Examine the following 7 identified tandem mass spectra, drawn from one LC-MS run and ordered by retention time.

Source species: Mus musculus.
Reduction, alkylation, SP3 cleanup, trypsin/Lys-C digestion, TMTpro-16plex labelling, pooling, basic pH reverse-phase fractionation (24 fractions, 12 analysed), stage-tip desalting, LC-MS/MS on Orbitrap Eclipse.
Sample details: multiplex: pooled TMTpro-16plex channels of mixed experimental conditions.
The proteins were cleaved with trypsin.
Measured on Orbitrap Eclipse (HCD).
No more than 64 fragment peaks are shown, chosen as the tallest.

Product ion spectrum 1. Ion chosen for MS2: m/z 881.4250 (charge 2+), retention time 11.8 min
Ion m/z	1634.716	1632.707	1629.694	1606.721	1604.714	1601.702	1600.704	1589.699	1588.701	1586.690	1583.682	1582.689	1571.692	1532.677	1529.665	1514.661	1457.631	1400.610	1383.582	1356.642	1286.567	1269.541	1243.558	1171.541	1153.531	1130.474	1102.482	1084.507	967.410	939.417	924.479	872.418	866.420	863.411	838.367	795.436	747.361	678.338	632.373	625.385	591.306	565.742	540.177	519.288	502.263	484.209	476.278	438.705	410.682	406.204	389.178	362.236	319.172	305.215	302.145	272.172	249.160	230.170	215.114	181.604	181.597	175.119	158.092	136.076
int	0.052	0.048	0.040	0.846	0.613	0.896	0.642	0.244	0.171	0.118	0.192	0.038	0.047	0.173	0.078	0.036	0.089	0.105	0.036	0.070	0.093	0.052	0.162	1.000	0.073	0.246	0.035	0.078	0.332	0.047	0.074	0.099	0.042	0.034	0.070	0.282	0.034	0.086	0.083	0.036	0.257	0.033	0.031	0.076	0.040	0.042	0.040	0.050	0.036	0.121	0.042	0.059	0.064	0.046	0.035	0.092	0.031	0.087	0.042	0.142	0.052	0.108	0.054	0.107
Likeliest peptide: (+304.21)-GNDSC(+57.02)EYLLSSGR
Chance of being right: 99%
Measured neutral mass: 1760.835 Da; Residues whose order the peaks leave open: S11-G12
Fragment ions: {"1171.541": "y10", "967.410": "b6", "795.436": "y7", "591.306": "b3", "1130.474": "b7", "1243.558": "b8", "406.204": "y4", "175.119": "y1", "136.076": "immonium Y", "1400.610": "y12", "872.418": "p-H2O^2", "1286.567": "y11", "678.338": "b4", "632.373": "y6", "1084.507": "y9", "519.288": "y5", "924.479": "y8", "1153.531": "y10-H2O", "1356.642": "b9", "838.367": "b5", "319.172": "y3", "362.236": "b1", "158.092": "y1-NH3", "1269.541": "y11-NH3", "939.417": "a6", "305.215": "intact tag", "389.178": "y4-NH3", "215.114": "y2-NH3", "502.263": "y5-NH3", "476.278": "b2", "1383.582": "y12-NH3", "302.145": "y3-NH3", "1102.482": "a7", "540.177": "internal-SC(+57.02)EY"}

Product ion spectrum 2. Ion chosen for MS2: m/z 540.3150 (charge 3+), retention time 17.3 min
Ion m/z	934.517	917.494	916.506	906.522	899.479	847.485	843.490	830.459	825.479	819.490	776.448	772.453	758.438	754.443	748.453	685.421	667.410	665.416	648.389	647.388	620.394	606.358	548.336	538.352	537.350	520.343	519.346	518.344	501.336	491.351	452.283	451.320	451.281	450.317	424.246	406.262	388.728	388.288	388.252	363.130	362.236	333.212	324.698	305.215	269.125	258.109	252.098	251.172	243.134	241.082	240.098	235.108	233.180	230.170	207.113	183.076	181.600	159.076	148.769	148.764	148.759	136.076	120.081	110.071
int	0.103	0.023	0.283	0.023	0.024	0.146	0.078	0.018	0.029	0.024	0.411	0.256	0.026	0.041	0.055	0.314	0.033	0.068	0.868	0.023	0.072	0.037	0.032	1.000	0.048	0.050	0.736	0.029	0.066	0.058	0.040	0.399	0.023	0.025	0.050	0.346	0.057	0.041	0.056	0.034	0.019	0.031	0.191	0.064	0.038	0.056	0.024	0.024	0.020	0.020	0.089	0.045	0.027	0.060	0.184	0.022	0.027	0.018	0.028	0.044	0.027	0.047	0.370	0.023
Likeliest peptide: (+304.21)-TIEQASFSK(+304.21)
Chance of being right: 99%
Measured neutral mass: 1617.923 Da; Residues whose order the peaks leave open: none
Fragment ions: {"538.352": "y2", "648.389": "b3", "519.346": "b2", "776.448": "b4", "451.320": "y1", "120.081": "immonium F", "406.262": "b1", "685.421": "y3", "916.506": "b6-H2O", "772.453": "y4", "207.113": "internal-SF-CO", "847.485": "b5", "934.517": "b6", "240.098": "internal-EQ-H2O", "843.490": "y5", "620.394": "a3", "501.336": "b2-H2O", "305.215": "intact tag", "491.351": "a2", "258.109": "internal-EQ", "748.453": "a4", "520.343": "y2-H2O", "235.108": "internal-SF", "754.443": "y4-H2O", "667.410": "y3-H2O", "825.479": "y5-H2O", "758.438": "b4-H2O", "819.490": "a5", "917.494": "b6-NH3", "906.522": "a6", "243.134": "internal-IE", "159.076": "internal-AS", "830.459": "b5-NH3"}

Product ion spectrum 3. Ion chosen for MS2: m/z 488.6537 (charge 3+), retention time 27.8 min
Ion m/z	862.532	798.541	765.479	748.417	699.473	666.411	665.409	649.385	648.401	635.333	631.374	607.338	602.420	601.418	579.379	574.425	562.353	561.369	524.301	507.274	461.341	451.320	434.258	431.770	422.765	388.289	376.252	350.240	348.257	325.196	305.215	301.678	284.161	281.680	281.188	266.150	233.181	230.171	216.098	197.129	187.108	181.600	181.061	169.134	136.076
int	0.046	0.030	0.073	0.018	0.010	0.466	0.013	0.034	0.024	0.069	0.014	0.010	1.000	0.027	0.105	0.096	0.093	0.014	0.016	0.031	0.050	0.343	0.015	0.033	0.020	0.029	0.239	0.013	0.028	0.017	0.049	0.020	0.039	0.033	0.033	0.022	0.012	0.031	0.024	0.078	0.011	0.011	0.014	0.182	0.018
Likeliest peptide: (+304.21)-ALIPVSQK(+304.21)
Chance of being right: 99%
Measured neutral mass: 1462.939 Da; Residues whose order the peaks leave open: none
Fragment ions: {"602.420": "b3", "666.411": "y3", "451.320": "y1", "376.252": "b1", "169.134": "internal-PV-CO", "579.379": "y2", "574.425": "a3", "562.353": "y2-NH3", "197.129": "internal-PV", "765.479": "y4", "461.341": "a2", "305.215": "intact tag", "862.532": "y5", "284.161": "internal-PVS", "649.385": "y3-NH3", "281.680": "y2-NH3^2", "431.770": "y5^2", "798.541": "b5", "348.257": "a1", "648.401": "y3-H2O", "216.098": "internal-SQ", "266.150": "internal-PVS-H2O", "422.765": "y5-H2O^2", "325.196": "y3-NH3^2", "561.369": "y2-H2O", "187.108": "internal-VS", "699.473": "b4"}

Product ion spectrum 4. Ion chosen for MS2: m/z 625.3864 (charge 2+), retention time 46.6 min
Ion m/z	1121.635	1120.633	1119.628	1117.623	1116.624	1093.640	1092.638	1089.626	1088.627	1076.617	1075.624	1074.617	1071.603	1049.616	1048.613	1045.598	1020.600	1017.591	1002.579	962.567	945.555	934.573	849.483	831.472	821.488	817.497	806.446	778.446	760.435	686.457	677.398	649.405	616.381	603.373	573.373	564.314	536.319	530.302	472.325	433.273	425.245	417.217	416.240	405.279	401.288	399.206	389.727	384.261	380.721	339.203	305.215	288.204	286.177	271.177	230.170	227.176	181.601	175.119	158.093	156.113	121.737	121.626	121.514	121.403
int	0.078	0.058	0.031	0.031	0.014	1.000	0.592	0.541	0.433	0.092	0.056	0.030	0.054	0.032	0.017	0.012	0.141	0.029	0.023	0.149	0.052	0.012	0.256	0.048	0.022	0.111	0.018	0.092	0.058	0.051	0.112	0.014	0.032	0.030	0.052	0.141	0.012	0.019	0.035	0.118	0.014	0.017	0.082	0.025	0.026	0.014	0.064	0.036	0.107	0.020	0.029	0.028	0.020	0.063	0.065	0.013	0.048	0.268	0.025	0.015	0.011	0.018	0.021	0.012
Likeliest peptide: (+304.21)-QMITALLR
Chance of being right: 99%
Measured neutral mass: 1248.758 Da; Residues whose order the peaks leave open: none
Fragment ions: {"175.119": "y1", "849.483": "b5", "962.567": "b6", "564.314": "b2", "433.273": "b1", "677.398": "b3", "817.497": "y7", "778.446": "b4", "271.177": "y2-NH3", "760.435": "b4-H2O", "573.373": "y5", "686.457": "y6", "831.472": "b5-H2O", "384.261": "y3-NH3", "472.325": "y4", "616.381": "p-H2O^2", "305.215": "intact tag", "288.204": "y2", "401.288": "y3", "405.279": "a1", "158.093": "y1-NH3", "821.488": "a5", "286.177": "internal-ITA", "417.217": "internal-MITA", "649.405": "a3", "536.319": "a2", "934.573": "a6"}

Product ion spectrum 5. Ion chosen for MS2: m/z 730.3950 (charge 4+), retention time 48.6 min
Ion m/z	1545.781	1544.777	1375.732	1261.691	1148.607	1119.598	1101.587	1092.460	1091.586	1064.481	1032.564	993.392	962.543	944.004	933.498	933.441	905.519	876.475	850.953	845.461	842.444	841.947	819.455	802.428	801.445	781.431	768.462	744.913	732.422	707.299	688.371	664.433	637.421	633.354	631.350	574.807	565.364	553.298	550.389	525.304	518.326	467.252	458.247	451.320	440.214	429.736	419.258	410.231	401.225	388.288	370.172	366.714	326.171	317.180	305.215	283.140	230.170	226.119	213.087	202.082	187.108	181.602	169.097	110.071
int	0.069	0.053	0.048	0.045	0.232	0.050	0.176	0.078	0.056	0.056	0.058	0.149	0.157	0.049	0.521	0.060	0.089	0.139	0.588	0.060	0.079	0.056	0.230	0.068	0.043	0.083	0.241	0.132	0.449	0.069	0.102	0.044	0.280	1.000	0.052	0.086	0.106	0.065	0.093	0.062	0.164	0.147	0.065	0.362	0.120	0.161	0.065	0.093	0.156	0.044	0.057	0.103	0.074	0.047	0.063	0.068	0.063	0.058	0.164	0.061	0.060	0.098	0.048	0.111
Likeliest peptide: (+304.21)-GGVDVSGGVSVPDINLGEGHMSVK(+304.21)
Chance of being right: 99%
Measured neutral mass: 2917.551 Da; Residues whose order the peaks leave open: G1-G2
Fragment ions: {"633.354": "b4", "850.953": "y13^2", "933.498": "b8", "732.422": "b5", "451.320": "y1", "637.421": "y3", "768.462": "y4", "1148.607": "y8", "819.455": "b6", "1101.587": "b10-H2O", "518.326": "b3", "213.087": "internal-PD", "962.543": "y6", "876.475": "b7", "744.913": "y11^2", "440.214": "internal-PDIN", "110.071": "immonium H", "688.371": "y10^2", "550.389": "y2", "905.519": "y5", "574.807": "y8^2", "842.444": "y13-NH3^2", "326.171": "internal-PDI", "802.428": "y12^2", "553.298": "internal-PDINL", "419.258": "b2", "305.215": "intact tag", "202.082": "internal-SGG", "187.108": "internal-VS", "1032.564": "b9", "1091.586": "y7", "841.947": "y13-H2O^2", "631.350": "y9^2", "1119.598": "b10", "944.004": "y15^2", "169.097": "internal-VS-H2O", "1375.732": "y10", "1261.691": "y9", "801.445": "b6-H2O"}

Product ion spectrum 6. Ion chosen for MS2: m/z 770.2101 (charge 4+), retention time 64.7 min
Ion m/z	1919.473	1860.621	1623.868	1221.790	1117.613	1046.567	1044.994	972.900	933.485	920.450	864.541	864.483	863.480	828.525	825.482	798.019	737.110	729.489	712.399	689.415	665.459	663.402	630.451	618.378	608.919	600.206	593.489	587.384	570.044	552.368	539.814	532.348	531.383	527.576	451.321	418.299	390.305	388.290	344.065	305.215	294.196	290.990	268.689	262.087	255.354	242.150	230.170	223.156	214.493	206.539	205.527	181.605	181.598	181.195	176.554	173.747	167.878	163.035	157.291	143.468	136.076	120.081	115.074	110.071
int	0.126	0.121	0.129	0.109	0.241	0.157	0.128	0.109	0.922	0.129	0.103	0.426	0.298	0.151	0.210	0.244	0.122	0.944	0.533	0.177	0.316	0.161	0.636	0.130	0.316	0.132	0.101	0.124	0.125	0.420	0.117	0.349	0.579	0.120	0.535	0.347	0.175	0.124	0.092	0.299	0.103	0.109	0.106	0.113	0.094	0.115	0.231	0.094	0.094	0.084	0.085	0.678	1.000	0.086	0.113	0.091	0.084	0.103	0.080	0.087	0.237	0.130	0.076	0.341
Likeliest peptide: (+304.21)-LLVPGK(+304.21)IQHILC(+57.02)TGNLC(+57.02)TK(+304.21)
Chance of being right: 99%
Measured neutral mass: 3076.811 Da; Residues whose order the peaks leave open: P4-K6, L11-N15
Fragment ions: {"729.489": "b8^2", "630.451": "b3", "531.383": "b2", "451.321": "y1", "712.399": "y3", "552.368": "y2", "532.348": "b9^3", "418.299": "b1", "110.071": "immonium H", "665.459": "b7^2", "608.919": "b6^2", "305.215": "intact tag", "798.019": "b9^2", "825.482": "y4", "390.305": "a1", "828.525": "internal-PGK(+304.21)IQ", "570.044": "b10^3", "587.384": "internal-PGK(+304.21)", "242.150": "internal-IQ", "262.087": "internal-C(+57.02)T"}

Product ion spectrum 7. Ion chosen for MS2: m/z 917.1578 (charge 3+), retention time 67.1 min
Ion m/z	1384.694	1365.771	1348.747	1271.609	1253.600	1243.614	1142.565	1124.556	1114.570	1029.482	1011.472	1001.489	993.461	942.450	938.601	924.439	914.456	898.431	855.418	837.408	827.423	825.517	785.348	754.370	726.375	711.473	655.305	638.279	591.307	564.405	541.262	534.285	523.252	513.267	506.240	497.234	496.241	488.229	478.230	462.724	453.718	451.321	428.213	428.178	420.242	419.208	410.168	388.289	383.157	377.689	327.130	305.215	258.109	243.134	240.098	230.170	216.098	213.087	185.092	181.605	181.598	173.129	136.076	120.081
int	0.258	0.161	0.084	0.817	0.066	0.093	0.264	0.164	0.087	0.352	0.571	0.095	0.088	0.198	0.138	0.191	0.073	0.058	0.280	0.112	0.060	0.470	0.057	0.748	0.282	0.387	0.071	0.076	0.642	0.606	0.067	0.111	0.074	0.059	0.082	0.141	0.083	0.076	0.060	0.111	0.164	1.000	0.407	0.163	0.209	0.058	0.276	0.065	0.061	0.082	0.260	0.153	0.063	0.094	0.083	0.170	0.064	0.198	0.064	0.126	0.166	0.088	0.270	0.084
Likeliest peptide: (+304.21)-DNGYTSSLELPDNTLNFIK(+304.21)
Chance of being right: 99%
Measured neutral mass: 2748.452 Da; Residues whose order the peaks leave open: P11-T14
Fragment ions: {"451.321": "y1", "1271.609": "b9", "754.370": "b4", "591.307": "b3", "564.405": "y2", "1011.472": "b7-H2O", "825.517": "y4", "711.473": "y3", "1029.482": "b7", "726.375": "a4", "855.418": "b5", "136.076": "immonium Y", "1142.565": "b8", "327.130": "internal-PDN", "1384.694": "b10", "420.242": "b1", "213.087": "internal-PD", "942.450": "b6", "924.439": "b6-H2O", "1124.556": "b8-H2O", "428.178": "internal-PDNT", "1365.771": "y9", "305.215": "intact tag", "938.601": "y5", "837.408": "b5-H2O", "534.285": "b2", "1001.489": "a7", "243.134": "internal-LE", "1243.614": "a9", "1114.570": "a8", "120.081": "immonium F", "1348.747": "y9-NH3", "914.456": "a6", "655.305": "internal-PDNTLN", "541.262": "internal-PDNTL", "1253.600": "b9-H2O", "185.092": "internal-PD-CO", "216.098": "internal-NT", "827.423": "a5"}